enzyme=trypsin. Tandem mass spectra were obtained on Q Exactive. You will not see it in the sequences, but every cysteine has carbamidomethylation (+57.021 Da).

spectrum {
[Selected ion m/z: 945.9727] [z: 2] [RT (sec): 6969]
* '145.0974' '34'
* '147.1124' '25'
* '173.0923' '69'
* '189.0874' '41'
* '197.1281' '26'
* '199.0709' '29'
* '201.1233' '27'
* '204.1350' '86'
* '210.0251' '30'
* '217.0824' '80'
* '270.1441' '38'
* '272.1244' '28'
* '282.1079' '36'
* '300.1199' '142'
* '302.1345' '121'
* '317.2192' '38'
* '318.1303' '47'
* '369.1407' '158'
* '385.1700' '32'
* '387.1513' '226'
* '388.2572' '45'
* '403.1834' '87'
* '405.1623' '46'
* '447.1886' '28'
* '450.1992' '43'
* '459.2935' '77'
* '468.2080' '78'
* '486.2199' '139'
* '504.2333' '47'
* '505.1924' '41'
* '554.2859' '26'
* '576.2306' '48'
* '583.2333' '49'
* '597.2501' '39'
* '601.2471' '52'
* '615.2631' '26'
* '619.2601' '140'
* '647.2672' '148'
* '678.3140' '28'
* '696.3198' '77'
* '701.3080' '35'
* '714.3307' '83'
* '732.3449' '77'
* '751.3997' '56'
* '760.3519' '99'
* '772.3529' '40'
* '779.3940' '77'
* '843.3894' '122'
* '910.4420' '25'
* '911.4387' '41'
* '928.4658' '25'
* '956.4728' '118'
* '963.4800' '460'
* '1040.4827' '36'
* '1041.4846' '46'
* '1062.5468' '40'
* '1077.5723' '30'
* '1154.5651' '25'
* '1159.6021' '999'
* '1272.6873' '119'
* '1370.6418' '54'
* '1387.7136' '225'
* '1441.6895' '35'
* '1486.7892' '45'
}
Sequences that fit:
1. DTTSVDLPVPDYEAAIGK, probability 99%
Mods: none | Bond coverage: 14 of 17 | Order not shown by the fragments: D1-T2, P10-D11, Y12-E13
Marked peaks:
  1159.6021 y11
  963.4800 y9
  387.1513 b4-H2O
  1387.7136 y13
  647.2672 PDYEAA internal
  300.1199 b3-H2O
  619.2601 b6
  486.2199 b5-H2O
  302.1345 SVD internal
  1272.6873 y12
  403.1834 TSVD internal
  204.1350 y2
  714.3307 b7-H2O
  217.0824 b2
  459.2935 y5
  732.3449 b7
  751.3997 y7
  601.2471 b6-H2O
  576.2306 PDYEA internal
  318.1303 b3
  504.2333 b5
  405.1623 b4
  1486.7892 y14
  388.2572 y4
  189.0874 a2
  505.1924 PDYE internal
  1062.5468 y10
  317.2192 y3
  199.0709 b2-H2O
  272.1244 EAA internal
  197.1281 PV internal
  928.4658 b9
  147.1124 y1